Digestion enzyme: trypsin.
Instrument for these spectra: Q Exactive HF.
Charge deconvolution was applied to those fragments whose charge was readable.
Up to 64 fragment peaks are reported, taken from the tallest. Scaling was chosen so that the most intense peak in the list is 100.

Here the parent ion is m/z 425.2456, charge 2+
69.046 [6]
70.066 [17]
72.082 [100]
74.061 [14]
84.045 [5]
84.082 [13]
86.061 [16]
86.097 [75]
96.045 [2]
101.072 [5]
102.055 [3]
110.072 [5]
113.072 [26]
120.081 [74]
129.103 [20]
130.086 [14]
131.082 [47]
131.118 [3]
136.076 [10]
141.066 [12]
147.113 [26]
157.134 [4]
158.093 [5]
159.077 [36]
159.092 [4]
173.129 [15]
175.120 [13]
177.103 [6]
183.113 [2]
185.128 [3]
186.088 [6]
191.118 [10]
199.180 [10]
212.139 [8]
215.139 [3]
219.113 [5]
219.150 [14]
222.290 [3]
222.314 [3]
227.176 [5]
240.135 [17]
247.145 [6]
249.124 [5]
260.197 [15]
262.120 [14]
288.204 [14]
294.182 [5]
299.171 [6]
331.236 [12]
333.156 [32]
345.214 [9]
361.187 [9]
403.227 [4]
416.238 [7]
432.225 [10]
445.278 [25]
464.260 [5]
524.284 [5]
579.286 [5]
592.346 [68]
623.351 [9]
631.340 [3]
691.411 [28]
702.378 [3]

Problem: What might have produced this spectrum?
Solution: GTVFNALK [99%]

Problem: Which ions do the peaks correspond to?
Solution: imm. V at 72.082 | imm. T at 74.061 | imm. K-NH3 at 84.082 | imm. L/I at 86.097 | imm. F at 120.081 | y1-H2O at 129.103 | y1-NH3 at 130.086 | a2 at 131.082 | b2-H2O at 141.066 | y1 at 147.113 | internal-AL-CO at 157.134 | internal-NA-CO at 158.093 | b2 at 159.077 | internal-AL at 185.128 | internal-NA at 186.088 | internal-VF-CO at 219.150 | b3-H2O at 240.135 | internal-VF at 247.145 | y2 at 260.197 | internal-FN at 262.120 | internal-NAL at 299.171 | y3 at 331.236 | internal-FNA at 333.156 | internal-VFN at 361.187 | parent-H2O 2+ at 416.238 | internal-VFNA at 432.225 | y4 at 445.278 | y5 at 592.346 | y6 at 691.411

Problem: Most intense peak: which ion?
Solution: At m/z 72.082: imm. V, corresponding to the immonium ion of valine.

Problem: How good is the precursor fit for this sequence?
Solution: Calculation gives m/z 425.2451, hence an error of +1.2 ppm.

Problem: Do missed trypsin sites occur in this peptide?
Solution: No.